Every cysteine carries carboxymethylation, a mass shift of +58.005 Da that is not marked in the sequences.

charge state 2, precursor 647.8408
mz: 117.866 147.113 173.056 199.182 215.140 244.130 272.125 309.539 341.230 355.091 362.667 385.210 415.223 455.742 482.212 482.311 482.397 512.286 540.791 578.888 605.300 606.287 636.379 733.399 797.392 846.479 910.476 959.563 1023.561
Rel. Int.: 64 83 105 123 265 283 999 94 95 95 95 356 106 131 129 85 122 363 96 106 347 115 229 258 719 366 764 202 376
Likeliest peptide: DGVILCTLM[Oxidation]KK
Match confidence: confident, 99%
Formula: C55H99N13O18S2; Calculated mass: 1293.6672 Da; Mass error: -0.2 ppm; Bonds covered: 6 of 10; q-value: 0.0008; Neutral mass: 1293.667 Da; Order taken from the database: D1-G2, T7-K10
What each peak is:
272.125,b(3)
910.476,y(7)
797.392,y(6)
1023.561,y(8)
846.479,y(7)-64
512.286,y(8)^2
385.210,b(4)
244.130,a(3)
215.140,TL internal
733.399,y(6)-64
636.379,y(5)
959.563,y(8)-64
455.742,y(7)^2
173.056,b(2)
147.113,y(1)

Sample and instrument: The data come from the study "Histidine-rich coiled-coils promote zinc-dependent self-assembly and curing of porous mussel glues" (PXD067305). This one is from Mytilus edulis. The proteins were cleaved with trypsin. Instrument used: Orbitrap Fusion.